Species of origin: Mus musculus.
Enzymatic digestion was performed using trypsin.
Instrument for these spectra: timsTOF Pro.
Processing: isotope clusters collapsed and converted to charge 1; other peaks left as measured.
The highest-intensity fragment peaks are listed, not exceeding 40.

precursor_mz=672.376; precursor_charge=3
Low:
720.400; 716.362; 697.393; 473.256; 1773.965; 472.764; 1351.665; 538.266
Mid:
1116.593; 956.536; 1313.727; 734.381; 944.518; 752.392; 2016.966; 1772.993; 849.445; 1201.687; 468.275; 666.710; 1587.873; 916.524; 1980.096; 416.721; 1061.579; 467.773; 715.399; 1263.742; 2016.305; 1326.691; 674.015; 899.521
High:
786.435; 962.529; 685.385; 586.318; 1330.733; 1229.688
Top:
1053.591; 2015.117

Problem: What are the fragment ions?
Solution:
y_6	586.318
y_7	685.385
y_8	786.435
y_9	899.521
y_10	956.536
y_11	1053.591
y_17	1772.993
b_5	538.266
b_6	752.392
b_7	849.445
b_8	962.529
b_10	1116.593
b_11	1229.688
b_12	1330.733
b_13++	715.399
b_6-H2O	734.381
b_8-H2O	944.518
b_8-H2O++	472.764
b_8-NH3++	473.256
a_11	1201.687
precursor	2015.117

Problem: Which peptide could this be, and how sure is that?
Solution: EIGTHK(+86.04)PLPGITVGDIGPK - 90%

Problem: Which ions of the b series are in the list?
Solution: b5, b6, b7, b8, b10, b11, b12 and b13.

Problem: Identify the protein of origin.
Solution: Peroxisomal acyl-coenzyme A oxidase 1 (Acox1, Q9R0H0), residues 211 to 229; the same sequence is also encoded elsewhere (other genes: 2).